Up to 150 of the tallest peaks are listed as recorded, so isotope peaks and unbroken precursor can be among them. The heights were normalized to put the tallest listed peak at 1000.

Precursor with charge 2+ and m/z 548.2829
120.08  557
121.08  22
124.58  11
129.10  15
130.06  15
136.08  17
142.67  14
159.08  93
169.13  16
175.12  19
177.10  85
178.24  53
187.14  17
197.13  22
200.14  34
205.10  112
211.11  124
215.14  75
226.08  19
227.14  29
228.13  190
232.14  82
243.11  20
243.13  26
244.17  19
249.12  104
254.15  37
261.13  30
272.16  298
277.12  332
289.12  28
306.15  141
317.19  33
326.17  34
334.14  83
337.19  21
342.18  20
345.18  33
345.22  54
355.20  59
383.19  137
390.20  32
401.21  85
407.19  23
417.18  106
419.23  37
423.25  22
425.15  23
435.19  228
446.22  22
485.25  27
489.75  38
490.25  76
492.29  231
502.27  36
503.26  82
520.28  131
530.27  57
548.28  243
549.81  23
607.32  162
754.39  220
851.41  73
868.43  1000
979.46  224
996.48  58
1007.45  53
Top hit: VQNFDFLGR (99%)
Molecular formula: C50H74N14O14
Theoretical neutral mass: 1094.5509 Da
Precursor error: +0.3 ppm
Intensity explained: 52%
Bonds covered: 8 of 8
Taxon: Trichoplusia ni
Residues whose order the peaks leave open: none
Fragment assignments:
* 175.12 = y1
* 232.14 = y2
* 345.22 = y3
* 492.29 = y4
* 607.32 = y5
* 754.39 = y6
* 868.43 = y7
* 996.48 = y8
* 228.13 = b2
* 342.18 = b3
* 851.41 = y7-NH3
* 979.46 = y8-NH3
* 489.75 = y8-H2O^2
* 211.11 = b2-NH3
* 200.14 = a2
* 548.28 = prec^2
* 243.11 = internal-QN
* 120.08 = imm. F
* 121.08 = imm. F M+1

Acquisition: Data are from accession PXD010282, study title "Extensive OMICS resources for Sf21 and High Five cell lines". Species in the dataset: Spodoptera frugiperda and Trichoplusia ni. The sample: strain: High Five; material: cells; extract: tryptic peptides, high pH reversed-phase prefractionated; method: MaxQuant Andromeda peak list, HCD FTMS. Enzyme used for proteolysis: trypsin. Processing: isotope clusters collapsed and converted to charge 1; other peaks left as measured.